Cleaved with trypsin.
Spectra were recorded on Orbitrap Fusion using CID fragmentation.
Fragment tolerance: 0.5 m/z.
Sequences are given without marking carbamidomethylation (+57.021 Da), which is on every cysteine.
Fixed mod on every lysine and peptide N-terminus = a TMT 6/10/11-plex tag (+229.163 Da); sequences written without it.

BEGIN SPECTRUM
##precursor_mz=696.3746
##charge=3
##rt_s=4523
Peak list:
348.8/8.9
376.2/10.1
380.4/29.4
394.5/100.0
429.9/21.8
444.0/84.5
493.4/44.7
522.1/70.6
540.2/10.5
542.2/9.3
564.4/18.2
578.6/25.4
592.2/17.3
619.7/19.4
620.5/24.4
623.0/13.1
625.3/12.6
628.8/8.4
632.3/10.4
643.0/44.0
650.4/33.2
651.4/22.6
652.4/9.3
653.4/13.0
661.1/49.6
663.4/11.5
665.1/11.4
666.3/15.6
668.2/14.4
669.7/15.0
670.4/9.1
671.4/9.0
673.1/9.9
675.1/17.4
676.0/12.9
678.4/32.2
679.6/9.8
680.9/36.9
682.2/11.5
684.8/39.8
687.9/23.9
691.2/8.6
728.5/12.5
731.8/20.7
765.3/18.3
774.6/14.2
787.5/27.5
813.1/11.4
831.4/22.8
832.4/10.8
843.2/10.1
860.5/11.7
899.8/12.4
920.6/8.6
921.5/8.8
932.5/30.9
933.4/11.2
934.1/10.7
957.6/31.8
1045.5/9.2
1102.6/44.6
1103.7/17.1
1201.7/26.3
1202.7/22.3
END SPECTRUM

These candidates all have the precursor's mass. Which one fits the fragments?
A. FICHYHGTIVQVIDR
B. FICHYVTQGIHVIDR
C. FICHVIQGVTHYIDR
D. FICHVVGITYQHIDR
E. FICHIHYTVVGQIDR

D, that is, FICHVVGITYQHIDR. The number of matched b and y ions is 7 for A, 6 for B, 8 for C, 18 for D and 8 for E.

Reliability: 0.99
Fragment assignments: b4²⁺ (394.5) | b5²⁺ (444.0) | b6²⁺ (493.4) | b7²⁺ (522.1) | b8²⁺ (578.6) | b9²⁺ (628.8) | b3 (650.4) | y5 (668.2) | b11²⁺ (774.6) | b4 (787.5) | y6 (831.4) | y6+i (832.4) | b12²⁺ (843.2) | b13²⁺ (899.8) | y7 (932.5) | y7+i (933.4) | y8 (1045.5) | y9 (1102.6) | y9+i (1103.7) | y10 (1201.7) | y10+i (1202.7)